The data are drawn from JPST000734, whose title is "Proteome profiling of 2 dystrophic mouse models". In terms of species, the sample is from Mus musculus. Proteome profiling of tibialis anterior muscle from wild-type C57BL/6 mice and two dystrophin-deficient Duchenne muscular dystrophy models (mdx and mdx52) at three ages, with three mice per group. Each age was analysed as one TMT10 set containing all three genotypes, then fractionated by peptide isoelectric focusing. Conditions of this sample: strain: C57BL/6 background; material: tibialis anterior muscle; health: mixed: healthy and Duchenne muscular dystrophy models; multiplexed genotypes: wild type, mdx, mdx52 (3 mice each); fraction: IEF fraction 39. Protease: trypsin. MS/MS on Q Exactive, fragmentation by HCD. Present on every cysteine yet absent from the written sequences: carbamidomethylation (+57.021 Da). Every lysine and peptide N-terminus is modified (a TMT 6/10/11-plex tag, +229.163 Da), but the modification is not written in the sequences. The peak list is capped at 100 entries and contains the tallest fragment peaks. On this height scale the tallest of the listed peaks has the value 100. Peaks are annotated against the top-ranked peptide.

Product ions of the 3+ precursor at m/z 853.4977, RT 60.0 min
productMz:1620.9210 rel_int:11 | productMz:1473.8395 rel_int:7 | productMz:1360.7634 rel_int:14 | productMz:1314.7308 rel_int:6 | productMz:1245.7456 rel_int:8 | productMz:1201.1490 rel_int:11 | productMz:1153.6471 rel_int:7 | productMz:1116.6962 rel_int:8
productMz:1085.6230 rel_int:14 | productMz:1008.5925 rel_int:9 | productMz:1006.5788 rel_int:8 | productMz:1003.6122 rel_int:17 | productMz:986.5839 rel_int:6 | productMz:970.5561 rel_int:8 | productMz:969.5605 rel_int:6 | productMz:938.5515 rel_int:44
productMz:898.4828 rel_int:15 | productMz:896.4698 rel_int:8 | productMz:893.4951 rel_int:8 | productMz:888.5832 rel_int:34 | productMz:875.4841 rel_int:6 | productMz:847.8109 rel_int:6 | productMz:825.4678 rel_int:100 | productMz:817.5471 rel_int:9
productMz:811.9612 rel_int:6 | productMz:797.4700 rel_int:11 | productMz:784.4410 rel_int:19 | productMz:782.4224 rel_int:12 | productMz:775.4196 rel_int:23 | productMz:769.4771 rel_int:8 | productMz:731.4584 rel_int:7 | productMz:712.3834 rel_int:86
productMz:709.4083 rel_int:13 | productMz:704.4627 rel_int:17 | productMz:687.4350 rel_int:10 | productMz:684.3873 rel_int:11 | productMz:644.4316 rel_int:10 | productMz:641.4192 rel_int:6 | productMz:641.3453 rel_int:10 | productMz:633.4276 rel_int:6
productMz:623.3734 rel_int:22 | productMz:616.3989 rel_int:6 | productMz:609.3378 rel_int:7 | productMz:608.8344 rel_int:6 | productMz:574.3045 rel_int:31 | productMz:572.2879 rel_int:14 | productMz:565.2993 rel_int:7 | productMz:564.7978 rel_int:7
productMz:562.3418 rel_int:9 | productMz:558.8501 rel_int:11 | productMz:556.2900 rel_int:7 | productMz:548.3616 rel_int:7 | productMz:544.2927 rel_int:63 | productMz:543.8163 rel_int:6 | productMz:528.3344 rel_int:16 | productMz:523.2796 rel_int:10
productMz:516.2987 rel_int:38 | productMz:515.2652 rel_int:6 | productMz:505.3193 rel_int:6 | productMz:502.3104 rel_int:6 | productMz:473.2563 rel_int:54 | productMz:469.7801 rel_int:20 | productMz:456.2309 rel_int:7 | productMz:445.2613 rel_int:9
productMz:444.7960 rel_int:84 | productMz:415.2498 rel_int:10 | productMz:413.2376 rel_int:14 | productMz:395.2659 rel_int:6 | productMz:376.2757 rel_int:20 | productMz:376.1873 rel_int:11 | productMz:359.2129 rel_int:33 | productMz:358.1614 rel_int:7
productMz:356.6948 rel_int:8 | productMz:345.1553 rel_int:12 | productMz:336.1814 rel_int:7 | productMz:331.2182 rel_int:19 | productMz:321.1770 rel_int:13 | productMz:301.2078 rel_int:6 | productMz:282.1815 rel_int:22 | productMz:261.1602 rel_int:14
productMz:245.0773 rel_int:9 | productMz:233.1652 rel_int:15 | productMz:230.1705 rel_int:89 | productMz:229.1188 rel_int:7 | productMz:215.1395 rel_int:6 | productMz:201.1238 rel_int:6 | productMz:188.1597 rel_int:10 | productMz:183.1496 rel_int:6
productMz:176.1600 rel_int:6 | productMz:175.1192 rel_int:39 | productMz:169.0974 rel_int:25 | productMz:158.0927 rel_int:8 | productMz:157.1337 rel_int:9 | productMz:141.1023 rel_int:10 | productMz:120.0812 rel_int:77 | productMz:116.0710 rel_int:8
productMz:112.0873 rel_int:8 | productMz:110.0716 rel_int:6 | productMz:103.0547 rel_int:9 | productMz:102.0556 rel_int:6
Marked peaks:
b6+ 825.4678
intact tag 230.1705
b5+ 712.3834
y6++ 444.7960
imm(F) 120.0812
b3+ 544.2927
b2+ 473.2563
b7+ 938.5515
y1+ 175.1192
a3+ 516.2987
y6+ 888.5832
b1+ 359.2129
int AP 169.0974
y9++ 623.3734
int PAI 282.1815
a1+ 331.2182
y7+ 1003.6122
y4+ 704.4627
int IF-CO 233.1652
int IDAI 413.2376
y10+ 1360.7634
int IF 261.1602
b8+ 1085.6230
int FID 376.1873
y12+ 1620.9210
y8++ 558.8501
a6+ 797.4700
a5+ 684.3873
y4-NH3+ 687.4350
b4+ 641.3453
int AP-CO 141.1023
a2+ 445.2613
y5+ 817.5471
int DE 245.0773
y9+ 1245.7456
y1-NH3+ 158.0927
y8+ 1116.6962
imm(R-NH3) 112.0873
int IDE 358.1614
int ID 229.1188
y11+ 1473.8395
b2-NH3+ 456.2309
y7++ 502.3104
imm(E) 102.0556
y3-NH3+ 616.3989
int PAII 395.2659
y7-NH3+ 986.5839
parent-NH3+++ 847.8109
int ID-CO 201.1238
y3+ 633.4276
First choice: ENAPAIIFIDEIDAIATKR
Confidence: 90%
Formula: C110[13C]8H194N26[15N]2O34
Theoretical neutral mass: 2557.4521 Da
Error: +7.5 ppm
Intensity explained: 70%
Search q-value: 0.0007
Source protein: 26S proteasome regulatory subunit 6B (Psmc4, P54775)
Observed mass: 2557.471 Da
Stretches of unproven order: T17-K18
Likely co-fragmented peptide: ANLLQAEIEELRATLEQTER (3+), giving b2+ 415.2498, b3+ 528.3344, b4+ 641.4192, b5+ 769.4771, b7+ 969.5605